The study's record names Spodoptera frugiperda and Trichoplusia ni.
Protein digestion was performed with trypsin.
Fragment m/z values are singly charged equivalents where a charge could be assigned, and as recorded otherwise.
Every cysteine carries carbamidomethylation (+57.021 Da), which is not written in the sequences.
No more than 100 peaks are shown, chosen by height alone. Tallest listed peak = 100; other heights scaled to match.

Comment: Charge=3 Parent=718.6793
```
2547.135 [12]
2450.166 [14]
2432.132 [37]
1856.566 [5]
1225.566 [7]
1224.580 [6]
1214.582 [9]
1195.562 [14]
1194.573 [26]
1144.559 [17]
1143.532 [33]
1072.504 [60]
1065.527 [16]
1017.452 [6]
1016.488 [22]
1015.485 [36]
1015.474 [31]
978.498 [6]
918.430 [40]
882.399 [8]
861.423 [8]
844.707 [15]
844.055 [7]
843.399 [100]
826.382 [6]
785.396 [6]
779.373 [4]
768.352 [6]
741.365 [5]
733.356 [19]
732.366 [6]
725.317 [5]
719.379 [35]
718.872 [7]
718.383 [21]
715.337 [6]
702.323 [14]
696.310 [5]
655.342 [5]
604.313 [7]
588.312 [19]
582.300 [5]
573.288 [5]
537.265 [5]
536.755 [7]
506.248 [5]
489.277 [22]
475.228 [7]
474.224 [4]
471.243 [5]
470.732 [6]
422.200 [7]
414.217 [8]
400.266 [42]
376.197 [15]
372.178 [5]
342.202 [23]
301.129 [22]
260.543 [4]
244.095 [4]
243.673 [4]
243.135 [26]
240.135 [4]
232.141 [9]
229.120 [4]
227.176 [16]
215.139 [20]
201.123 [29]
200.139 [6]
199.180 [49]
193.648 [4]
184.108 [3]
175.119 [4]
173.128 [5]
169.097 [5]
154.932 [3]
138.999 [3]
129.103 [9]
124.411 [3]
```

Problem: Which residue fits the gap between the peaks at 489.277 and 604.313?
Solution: The spacing of 115.036 matches aspartate (D), whose residue mass is 115.027.

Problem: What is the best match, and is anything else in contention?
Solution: YHISVDQPAAGPGQEDISNR - almost certain

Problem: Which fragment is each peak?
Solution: 843.399: b7; 1072.504: y10; 918.430: y8; 1015.485: y9; 1143.532: y11; 201.123: internal IS; 301.129: b2; 1016.488: y9 isotope; 489.277: y4; 733.356: y6; 376.197: y3; 1214.582: y12; 414.217: b3; 861.423: y7; 422.200: b7(2+); 604.313: y5; 536.755: y10(2+); 470.732: b8(2+); 826.382: b7-NH3; 715.337: b6; 582.300: b5-H2O; 169.097: internal PA; 506.248: b9(2+); 173.128: internal IS-CO; 244.095: internal DQ; 175.119: y1; 229.120: internal DI; 240.135: internal PAA

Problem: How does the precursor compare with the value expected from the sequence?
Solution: Theory gives m/z 718.6785; the error is then +1.1 ppm.

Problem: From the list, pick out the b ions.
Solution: b2, b3, b6, b7, b8 and b9.

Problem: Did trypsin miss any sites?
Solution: Zero missed sites.

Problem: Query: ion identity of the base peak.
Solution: m/z 843.399: b7, the first 7 residues (YHISVDQ), charge 1+.